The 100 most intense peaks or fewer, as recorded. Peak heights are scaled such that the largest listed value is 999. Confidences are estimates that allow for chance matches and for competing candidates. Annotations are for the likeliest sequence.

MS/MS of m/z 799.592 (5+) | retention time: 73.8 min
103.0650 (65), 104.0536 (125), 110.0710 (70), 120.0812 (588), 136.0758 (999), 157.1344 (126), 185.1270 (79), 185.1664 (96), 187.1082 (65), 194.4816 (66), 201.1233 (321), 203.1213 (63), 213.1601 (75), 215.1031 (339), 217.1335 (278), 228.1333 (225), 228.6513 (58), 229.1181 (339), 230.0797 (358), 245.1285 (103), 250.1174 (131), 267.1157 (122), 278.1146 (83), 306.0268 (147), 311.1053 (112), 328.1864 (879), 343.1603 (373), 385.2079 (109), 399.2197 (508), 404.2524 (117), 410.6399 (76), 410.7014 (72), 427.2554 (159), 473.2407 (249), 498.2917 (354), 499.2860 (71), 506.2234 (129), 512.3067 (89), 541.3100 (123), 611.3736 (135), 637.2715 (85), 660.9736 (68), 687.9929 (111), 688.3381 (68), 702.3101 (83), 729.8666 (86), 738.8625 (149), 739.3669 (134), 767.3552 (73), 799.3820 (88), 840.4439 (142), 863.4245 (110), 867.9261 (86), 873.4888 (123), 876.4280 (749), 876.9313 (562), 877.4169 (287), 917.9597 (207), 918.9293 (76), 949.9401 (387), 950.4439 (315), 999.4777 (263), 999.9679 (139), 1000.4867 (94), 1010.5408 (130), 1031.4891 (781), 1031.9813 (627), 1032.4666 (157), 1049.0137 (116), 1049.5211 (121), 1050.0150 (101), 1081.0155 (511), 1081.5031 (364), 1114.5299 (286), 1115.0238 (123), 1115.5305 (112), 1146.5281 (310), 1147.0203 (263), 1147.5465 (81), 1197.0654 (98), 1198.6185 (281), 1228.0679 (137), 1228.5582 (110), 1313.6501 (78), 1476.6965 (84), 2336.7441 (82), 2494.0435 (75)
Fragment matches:
404.2524: y4
541.3100: y5 +H
873.4888: y8 +GKF
1010.5408: y9 +H
1198.6185: y11 +ST
1313.6501: y12 +D
1476.6965: y13 +Y
738.8625: y13++
876.4280: y15++ +FQ
949.9401: y16++ +M(ox)
1031.4891: y17++ +Y
687.9929: y17+++
1081.0155: y18++ +V
1146.5281: y19++ +M
1228.0679: y20++ +Y
215.1031: b2 +VD
328.1864: b3 +I
427.2554: b4 +V
498.2917: b5 +A
611.3736: b6 +I
840.4439: b8 +ND
729.8666: y13-H2O++
867.9261: y15-NH3++
999.4777: y17-CH4SO++
1049.0137: y18-CH4SO++
1114.5299: y19-CH4SO++
187.1082: a2
157.1344: internal AI-CO
185.1270: internal AI
185.1664: internal IV-CO
201.1233: internal TV
213.1601: internal IV
217.1335: internal PF-CO
228.1333: internal IN
229.1181: internal DI
245.1285: internal PF
250.1174: internal NY-CO
278.1146: internal NY
311.1053: internal YM(ox)
343.1603: internal IND
473.2407: internal DPFI
506.2234: internal DLNY
104.0536: Imm-M
110.0710: Imm-H
120.0812: Imm-F
136.0758: Imm-Y
739.3669: y13++ iso1
876.9313: y15++ iso1
950.4439: y16++ iso1
1049.5211: y18-CH4SO++ iso1
1050.0150: y18-CH4SO++ iso2
1115.0238: y19-CH4SO++ iso1
1115.5305: y19-CH4SO++ iso2
1147.0203: y19++ iso1
Putative peptide: VDIVAINDPFIDLNYMVYM(ox)FQYDSTHGKFHGTVK (0.99)
Modified residues: oxidation on M19; Bonds covered: 19 of 33; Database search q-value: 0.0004; From protein: Glyceraldehyde-3-phosphate dehydrogenase (GAPDH, P04406); Position in protein: 28-61; Species: Homo sapiens

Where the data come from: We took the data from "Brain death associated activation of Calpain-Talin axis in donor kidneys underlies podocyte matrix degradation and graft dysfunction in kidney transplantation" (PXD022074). Organism(s): Homo sapiens. Sample conditions: run type: fraction series; material: kidney cortex biopsy, pooled; fraction: gel slice 16. Cleaved with trypsin. Instrument of acquisition: Q Exactive HF.